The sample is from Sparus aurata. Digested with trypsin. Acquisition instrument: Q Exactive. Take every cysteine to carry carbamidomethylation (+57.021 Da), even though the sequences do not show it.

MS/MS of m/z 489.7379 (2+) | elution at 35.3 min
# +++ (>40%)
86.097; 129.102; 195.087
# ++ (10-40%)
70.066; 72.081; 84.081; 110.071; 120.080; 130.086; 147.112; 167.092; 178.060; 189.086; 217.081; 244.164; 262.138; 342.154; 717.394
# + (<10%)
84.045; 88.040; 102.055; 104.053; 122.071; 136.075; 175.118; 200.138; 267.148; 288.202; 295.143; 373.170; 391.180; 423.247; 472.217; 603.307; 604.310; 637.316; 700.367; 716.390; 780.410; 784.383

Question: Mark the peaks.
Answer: 147.112 y1 +K, 262.138 y2 +D, 391.180 y3 +E, 637.316 y5 +FV, 784.383 y6 +F, 195.087 b2 +GH, 342.154 b3 +F, 129.102 y1-H2O, 130.086 y1-NH3, 373.170 y3-H2O, 167.092 a2, 72.081 imm V, 84.045 imm E-H2O, 84.081 imm K-NH3, 88.040 imm D, 102.055 imm E, 110.071 imm H, 120.080 imm F

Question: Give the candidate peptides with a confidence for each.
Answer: GHFFVEDK
Confidence in the match: 0.99

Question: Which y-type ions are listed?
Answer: y1, y2, y3, y5 and y6.

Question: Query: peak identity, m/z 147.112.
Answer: The m/z 147.112 peak is y1, meaning the last residue (K), charge 1+.

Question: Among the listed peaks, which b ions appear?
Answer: b2 and b3.